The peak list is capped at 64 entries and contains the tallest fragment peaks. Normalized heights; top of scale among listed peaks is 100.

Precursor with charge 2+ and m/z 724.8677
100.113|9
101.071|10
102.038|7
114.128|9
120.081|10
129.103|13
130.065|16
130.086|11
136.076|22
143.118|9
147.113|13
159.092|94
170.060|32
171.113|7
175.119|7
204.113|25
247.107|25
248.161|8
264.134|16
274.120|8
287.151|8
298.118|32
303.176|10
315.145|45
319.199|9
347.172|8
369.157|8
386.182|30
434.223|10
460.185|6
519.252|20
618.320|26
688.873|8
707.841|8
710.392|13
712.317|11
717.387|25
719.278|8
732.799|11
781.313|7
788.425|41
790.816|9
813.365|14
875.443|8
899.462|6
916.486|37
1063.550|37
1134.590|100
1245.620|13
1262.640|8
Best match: WQAFQAVVSEQR [0.99]
Modifications: none
Chemical formula: C65H97N19O19
Calculated monoisotopic mass: 1447.7208 Da
Share of listed intensity explained: 64%
Bonds covered: 10 of 11
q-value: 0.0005
Source protein: Spectrin beta chain, erythrocytic (Sptb, P15508)
Observed mass: 1447.721 Da
Peak labels:
mz,ion
101.071,immonium Q
120.081,immonium F
143.118,int. AV-CO
159.092,immonium W
171.113,int. AV
175.119,y(1)
287.151,a(2)
298.118,b(2)-NH3
303.176,y(2)
315.145,b(2)
347.172,int. QAF
369.157,b(3)-NH3
386.182,b(3)
519.252,y(4)
618.320,y(5)
717.387,y(6)
788.425,y(7)
899.462,y(8)-NH3
916.486,y(8)
1063.550,y(9)
1134.590,y(10)
1245.620,y(11)-NH3
1262.640,y(11)

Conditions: Source species: Mus musculus. Experimental condition: material: brain. The peptides come from proteins digested with trypsin. For these measurements the instrument was Q Exactive.